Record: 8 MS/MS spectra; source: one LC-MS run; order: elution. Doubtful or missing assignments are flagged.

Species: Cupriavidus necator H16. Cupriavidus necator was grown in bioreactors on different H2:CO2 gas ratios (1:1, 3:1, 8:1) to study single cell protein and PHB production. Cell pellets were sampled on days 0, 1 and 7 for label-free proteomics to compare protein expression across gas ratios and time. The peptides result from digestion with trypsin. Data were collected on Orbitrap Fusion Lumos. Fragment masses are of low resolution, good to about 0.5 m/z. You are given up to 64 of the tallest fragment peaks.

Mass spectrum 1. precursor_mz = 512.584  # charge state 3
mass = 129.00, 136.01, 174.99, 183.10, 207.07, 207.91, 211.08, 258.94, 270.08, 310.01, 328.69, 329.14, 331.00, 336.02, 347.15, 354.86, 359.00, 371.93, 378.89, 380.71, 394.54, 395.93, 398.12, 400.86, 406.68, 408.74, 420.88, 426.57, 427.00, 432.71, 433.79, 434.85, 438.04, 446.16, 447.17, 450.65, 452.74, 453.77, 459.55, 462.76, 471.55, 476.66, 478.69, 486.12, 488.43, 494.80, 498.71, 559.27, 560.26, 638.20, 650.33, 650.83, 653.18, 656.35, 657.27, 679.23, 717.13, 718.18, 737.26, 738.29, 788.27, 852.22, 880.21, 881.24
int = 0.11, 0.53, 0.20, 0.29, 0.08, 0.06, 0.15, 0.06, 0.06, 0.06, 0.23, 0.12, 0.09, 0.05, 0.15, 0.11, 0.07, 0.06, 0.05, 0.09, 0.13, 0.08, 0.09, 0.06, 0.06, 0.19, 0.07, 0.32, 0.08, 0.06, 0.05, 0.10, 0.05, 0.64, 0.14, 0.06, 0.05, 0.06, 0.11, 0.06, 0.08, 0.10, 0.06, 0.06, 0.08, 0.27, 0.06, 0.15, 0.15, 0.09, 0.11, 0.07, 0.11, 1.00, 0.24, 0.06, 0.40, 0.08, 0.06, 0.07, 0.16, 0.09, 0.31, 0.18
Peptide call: M[+15.9949]LHDM[+15.9949]GYPIVATR 0.99
Chemical formula: C66H106N18O20S2 | Theoretical neutral mass: 1534.7272 Da | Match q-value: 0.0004 | From protein: Carbamoyl phosphate synthase large chain (carB2, Q0K8Y0)
Explained peaks: immonium Y 136.01, y1 174.99, y6(2+) 328.69, b5(2+) 331.00, y3 347.15, b6(2+) 359.00, b3 398.12, y4 446.16, y4 iso1 447.17, y5 559.27, y11(2+) 638.20, y6 656.35, y6 iso1 657.27, b6 717.13, b6 iso1 718.18, b7 880.21, b7 iso1 881.24

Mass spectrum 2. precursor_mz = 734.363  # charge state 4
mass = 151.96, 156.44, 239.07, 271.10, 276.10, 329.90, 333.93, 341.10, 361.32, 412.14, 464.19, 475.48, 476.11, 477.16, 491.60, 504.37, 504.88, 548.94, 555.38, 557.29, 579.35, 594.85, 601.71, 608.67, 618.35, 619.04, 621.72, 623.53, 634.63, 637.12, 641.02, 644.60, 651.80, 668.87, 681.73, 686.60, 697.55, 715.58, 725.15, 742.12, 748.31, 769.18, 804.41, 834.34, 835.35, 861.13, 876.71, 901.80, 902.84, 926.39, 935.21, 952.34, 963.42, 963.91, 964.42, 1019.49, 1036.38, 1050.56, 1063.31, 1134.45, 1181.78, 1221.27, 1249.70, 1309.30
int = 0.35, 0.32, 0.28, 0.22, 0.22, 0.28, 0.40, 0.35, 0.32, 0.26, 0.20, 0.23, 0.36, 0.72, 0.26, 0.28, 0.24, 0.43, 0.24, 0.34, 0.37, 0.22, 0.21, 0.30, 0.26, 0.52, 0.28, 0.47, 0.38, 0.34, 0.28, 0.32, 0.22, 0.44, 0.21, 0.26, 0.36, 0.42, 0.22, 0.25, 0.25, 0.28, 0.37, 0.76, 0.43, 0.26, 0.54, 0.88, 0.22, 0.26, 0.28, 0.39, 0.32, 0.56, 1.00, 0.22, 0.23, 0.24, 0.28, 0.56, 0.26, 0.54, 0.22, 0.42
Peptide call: RLLHM[+15.9949]SALGADSNGPSMYLRSKGDGER 0.70; RLLHMSALGADSNGPSM[+15.9949]YLRSKGDGER 0.20
From protein: Complex I NDUFA9 subunit family protein (H16_A0251, Q0KF18)
Explained peaks (top candidate): y3 361.32, y4 476.11, y7 748.31, b15(2+) 769.18, y15(2+) 834.34, y17(2+) 935.21, y22(2+) 1134.45, b11 1181.78, b23-H2O(2+) 1221.27

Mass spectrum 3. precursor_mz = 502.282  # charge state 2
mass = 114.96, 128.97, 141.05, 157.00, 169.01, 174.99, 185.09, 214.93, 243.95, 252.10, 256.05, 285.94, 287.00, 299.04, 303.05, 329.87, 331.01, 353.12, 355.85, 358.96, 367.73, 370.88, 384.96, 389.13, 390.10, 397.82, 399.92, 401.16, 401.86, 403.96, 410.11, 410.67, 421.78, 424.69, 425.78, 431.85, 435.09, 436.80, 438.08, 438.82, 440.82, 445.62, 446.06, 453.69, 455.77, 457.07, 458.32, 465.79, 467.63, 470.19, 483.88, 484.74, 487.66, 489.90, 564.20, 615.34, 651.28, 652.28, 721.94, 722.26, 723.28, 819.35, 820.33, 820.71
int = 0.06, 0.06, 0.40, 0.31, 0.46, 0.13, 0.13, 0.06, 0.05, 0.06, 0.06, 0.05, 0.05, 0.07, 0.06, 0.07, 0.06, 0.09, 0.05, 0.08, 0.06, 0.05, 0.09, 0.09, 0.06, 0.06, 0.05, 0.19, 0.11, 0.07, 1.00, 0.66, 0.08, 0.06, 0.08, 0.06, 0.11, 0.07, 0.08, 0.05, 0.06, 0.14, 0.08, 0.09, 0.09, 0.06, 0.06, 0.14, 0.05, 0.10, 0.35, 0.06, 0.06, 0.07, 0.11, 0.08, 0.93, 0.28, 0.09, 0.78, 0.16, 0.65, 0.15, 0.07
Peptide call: LAPASEFLR 0.99
Chemical formula: C46H74N12O13 | Theoretical neutral mass: 1002.5498 Da | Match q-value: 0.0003 | From protein: FdhF/YdeP family oxidoreductase (cbbB, Q0K1F2)
Explained peaks: a2 157.00, y1 174.99, b2 185.09, b4 353.12, y7-H2O(2+) 401.16, y7(2+) 410.11, y3 435.09, y8(2+) 445.62, y4 564.20, y5 651.28, y5 iso1 652.28, y6 722.26, y6 iso1 723.28, y7 819.35, y7 iso1 820.33

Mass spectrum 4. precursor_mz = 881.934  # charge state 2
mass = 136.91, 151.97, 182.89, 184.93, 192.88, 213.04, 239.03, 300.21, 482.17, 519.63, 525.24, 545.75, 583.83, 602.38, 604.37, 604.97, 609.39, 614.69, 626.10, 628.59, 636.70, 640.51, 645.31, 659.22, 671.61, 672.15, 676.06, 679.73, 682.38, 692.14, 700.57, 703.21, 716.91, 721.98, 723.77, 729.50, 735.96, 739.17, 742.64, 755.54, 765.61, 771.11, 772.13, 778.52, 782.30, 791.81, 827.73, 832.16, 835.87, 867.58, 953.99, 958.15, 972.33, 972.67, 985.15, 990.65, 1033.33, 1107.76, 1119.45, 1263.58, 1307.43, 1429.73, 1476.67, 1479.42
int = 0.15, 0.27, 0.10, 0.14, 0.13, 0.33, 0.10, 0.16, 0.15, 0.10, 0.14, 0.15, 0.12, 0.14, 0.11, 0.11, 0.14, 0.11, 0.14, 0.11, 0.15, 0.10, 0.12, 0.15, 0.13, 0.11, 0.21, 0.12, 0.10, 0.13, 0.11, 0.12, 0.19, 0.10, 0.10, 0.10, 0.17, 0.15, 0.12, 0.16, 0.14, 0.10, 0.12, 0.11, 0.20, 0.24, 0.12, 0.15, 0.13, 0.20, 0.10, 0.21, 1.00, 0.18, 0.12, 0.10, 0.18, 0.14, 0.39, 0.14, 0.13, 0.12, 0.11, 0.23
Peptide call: VLAGDTSFPTDEALNGR 0.90
Chemical formula: C75H119N21O28 | Theoretical neutral mass: 1761.8533 Da | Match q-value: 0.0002 | From protein: Response regulator transcription factor (H16_A3043, Q0K7A3)
Explained peaks: b2 213.04, y6 659.22, y9 972.33, y10 1119.45, y12 1307.43, y14 1479.42

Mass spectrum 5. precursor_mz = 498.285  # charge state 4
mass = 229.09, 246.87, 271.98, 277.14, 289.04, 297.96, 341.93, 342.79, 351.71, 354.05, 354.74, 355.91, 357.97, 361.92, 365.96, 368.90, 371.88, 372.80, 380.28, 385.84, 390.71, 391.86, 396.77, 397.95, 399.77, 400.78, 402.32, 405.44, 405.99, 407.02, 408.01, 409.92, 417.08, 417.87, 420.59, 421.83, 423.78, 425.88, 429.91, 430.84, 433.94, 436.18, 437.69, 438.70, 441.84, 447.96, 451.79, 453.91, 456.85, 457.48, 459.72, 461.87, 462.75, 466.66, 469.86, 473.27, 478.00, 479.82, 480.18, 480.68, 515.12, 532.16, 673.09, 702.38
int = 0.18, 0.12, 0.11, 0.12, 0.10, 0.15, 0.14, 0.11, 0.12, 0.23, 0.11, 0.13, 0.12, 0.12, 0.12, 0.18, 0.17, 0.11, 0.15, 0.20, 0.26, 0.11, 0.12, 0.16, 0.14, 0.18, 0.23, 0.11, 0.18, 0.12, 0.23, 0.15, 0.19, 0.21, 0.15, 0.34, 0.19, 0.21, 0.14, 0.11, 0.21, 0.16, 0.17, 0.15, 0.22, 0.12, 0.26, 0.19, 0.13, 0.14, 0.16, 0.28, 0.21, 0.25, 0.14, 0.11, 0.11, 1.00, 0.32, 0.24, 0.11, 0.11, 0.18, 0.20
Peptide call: AAGRPVPARADLLGEVLER 0.98
Chemical formula: C86H148N28O26 | Theoretical neutral mass: 1989.1120 Da | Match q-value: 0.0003 | From protein: Chaperone SurA (surA, Q0KEA9)
Explained peaks: y13(3+) 480.18, y6 702.38

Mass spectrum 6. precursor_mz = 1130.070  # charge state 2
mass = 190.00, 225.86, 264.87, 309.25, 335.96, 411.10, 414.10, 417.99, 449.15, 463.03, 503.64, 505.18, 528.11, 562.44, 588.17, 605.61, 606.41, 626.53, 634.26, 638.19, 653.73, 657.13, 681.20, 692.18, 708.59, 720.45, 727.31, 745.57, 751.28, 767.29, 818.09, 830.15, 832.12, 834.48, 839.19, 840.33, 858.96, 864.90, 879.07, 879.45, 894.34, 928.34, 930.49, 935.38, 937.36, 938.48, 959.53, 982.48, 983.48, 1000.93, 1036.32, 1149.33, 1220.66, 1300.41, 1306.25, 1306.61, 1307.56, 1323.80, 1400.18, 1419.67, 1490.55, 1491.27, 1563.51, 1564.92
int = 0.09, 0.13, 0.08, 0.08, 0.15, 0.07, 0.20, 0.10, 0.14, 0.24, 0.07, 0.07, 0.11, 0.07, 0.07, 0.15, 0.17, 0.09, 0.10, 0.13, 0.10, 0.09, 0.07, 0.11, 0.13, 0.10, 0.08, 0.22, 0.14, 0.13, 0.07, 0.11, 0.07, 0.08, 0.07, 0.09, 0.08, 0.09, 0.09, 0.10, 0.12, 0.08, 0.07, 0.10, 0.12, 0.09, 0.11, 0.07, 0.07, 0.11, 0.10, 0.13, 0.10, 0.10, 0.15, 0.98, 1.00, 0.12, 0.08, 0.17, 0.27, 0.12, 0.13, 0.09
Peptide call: LIDYTYAIPPENATAPDAARP 0.99
Chemical formula: C102H155N25O33 | Theoretical neutral mass: 2258.1219 Da | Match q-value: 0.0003 | From protein: GNAT family N-acetyltransferase (H16_A1458, Q0KBM8)
Explained peaks: y4 414.10, b4 505.18, b5-H2O 588.17, b5 606.41, y13(2+) 653.73, b6-H2O 751.28, b7 840.33, b8-H2O 935.38, y18(2+) 959.53, y10 983.48, y13 1306.61, y13 iso1 1307.56, y14 1419.67, y15 1490.55

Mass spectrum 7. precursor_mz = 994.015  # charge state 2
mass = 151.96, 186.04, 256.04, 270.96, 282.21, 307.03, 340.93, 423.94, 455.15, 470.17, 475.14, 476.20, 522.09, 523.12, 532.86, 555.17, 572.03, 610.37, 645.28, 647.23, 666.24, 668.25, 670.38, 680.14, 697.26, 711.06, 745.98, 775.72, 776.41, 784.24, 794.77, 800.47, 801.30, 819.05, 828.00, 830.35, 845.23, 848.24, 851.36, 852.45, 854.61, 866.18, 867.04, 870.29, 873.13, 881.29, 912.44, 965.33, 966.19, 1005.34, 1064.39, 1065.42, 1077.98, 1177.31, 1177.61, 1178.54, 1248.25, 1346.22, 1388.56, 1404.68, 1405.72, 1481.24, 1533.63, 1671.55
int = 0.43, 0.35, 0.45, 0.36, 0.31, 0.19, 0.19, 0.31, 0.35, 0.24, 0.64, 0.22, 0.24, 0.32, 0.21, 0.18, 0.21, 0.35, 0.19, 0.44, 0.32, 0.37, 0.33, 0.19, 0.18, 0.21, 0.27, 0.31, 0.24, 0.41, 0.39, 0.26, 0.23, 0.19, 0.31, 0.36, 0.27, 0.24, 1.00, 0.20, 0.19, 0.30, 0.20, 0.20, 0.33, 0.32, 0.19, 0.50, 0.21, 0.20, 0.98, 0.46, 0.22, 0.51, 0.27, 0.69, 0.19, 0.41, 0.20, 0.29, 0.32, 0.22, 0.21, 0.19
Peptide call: ALAAQGANIIVNGFGDADAAK 0.99
Chemical formula: C86H139N25O29 | Theoretical neutral mass: 1986.0171 Da | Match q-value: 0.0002 | From protein: D-beta-hydroxybutyrate dehydrogenase (hbdH1, Q9X6U2)
Explained peaks: b3 256.04, b5 455.15, y5 475.14, y5 iso1 476.20, y11(2+) 532.86, a7 555.17, y7 647.23, b8-NH3 680.14, b8 697.26, y9 851.36, y9 iso1 852.45, y10 965.33, y10 iso1 966.19, y11 1064.39, y11 iso1 1065.42, y12 1177.31, y14 1404.68, y14 iso1 1405.72

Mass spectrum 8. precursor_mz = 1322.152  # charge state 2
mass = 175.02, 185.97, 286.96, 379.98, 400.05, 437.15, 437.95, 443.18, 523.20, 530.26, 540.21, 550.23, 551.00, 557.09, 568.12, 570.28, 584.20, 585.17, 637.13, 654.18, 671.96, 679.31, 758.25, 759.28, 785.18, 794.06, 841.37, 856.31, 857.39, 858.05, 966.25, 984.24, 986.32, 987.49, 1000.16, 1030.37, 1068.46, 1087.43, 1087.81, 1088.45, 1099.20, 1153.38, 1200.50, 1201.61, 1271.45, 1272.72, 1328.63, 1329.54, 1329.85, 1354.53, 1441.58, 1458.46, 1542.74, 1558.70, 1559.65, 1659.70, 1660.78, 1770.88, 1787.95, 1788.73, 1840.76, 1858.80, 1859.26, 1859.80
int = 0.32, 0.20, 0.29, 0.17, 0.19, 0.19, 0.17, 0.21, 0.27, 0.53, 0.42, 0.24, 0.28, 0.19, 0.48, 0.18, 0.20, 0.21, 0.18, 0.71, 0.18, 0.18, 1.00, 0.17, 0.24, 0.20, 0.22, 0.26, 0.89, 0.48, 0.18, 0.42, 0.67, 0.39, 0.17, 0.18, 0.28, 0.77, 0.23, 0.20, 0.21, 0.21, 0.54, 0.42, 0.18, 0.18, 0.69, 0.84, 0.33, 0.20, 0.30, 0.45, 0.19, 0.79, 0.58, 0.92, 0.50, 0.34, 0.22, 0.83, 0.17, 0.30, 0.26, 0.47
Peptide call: NANDGISLAQTTEGALTEVNNNLQR 0.99
Chemical formula: C107H179N35O43 | Theoretical neutral mass: 2642.2896 Da | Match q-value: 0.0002 | From protein: Flagellin (fliC, Q0JYN2)
Explained peaks: y1 175.02, b2 185.97, y4 530.26, a6 557.09, b6-NH3 568.12, b6 585.17, b7-H2O 654.18, y6 758.25, y6 iso1 759.28, b8 785.18, b9 856.31, y7 857.39, b10-H2O 966.25, b10 984.24, y8 986.32, y8 iso1 987.49, y19(2+) 1030.37, b11-NH3 1068.46, y9 1087.43, y10 1200.50, y10 iso1 1201.61, y11 1271.45, y12 1328.63, b14-H2O 1354.53, y14 1558.70, y14 iso1 1559.65, y15 1659.70, y15 iso1 1660.78, y16 1787.95, y17-H2O 1840.76, y17 1858.80